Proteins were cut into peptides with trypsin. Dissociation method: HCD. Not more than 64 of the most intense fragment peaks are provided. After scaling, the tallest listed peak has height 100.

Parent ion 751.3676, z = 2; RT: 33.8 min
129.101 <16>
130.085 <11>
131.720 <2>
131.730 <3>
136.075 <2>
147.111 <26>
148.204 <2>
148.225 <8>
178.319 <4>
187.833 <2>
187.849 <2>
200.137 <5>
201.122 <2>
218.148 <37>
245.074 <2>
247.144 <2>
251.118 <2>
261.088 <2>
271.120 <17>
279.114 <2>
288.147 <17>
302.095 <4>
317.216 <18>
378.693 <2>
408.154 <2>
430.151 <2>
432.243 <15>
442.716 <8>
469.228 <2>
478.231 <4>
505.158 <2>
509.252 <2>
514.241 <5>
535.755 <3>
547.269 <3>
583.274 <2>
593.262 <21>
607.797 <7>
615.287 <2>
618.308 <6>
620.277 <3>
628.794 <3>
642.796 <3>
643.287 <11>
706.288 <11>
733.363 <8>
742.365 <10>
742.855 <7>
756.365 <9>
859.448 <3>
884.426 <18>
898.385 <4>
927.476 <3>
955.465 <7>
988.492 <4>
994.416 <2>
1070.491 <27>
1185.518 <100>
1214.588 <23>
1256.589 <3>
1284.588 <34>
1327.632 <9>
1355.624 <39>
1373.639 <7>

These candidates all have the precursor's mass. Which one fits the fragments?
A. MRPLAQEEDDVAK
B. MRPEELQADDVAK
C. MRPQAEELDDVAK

B

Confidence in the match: 99%
Peaks accounted for:
147.111	y1
218.148	y2
317.216	y3
432.243	y4
547.269	y5
618.308	y6
859.448	y8
988.492	y9
1214.588	y11
607.797	y11^2
288.147	b2
514.241	b4
643.287	b5
756.365	b6
378.693	b6^2
884.426	b7
442.716	b7^2
955.465	b8
478.231	b8^2
1070.491	b9
535.755	b9^2
1185.518	b10
593.262	b10^2
1284.588	b11
642.796	b11^2
1355.624	b12
129.101	y1-18
130.085	y1-17
200.137	y2-18
201.122	y2-17
271.120	b2-17
469.228	b8-18^2
615.287	a5
1256.589	a11
1327.632	a12
742.365	precursor-18^2
742.855	precursor-17^2
302.095	internal ADD